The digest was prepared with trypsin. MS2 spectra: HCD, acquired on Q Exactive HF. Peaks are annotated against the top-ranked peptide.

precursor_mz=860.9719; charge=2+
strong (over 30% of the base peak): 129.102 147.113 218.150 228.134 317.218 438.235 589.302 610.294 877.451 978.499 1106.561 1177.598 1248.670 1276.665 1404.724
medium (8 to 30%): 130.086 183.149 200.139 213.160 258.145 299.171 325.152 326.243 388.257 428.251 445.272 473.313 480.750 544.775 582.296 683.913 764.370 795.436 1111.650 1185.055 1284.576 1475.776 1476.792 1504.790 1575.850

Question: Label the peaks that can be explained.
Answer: 129.102 = y1-18; 130.086 = y1-17; 147.113 = y1; 200.139 = y2-18; 218.150 = y2; 228.134 = int(VQ); 299.171 = int(QAV); 317.218 = y3; 428.251 = y4-17; 480.750 = b9-18^2+; 544.775 = b10-18^2+; 582.296 = a5; 589.302 = b11^2+; 610.294 = b5; 683.913 = y13^2+; 764.370 = b7; 877.451 = b8; 978.499 = b9; 1106.561 = b10; 1111.650 = y11; 1177.598 = b11; 1248.670 = a12; 1276.665 = b12; 1404.724 = b13

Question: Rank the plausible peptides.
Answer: [Gln->pyro-Glu]-QQDRVPGLTQAVQVAK, confident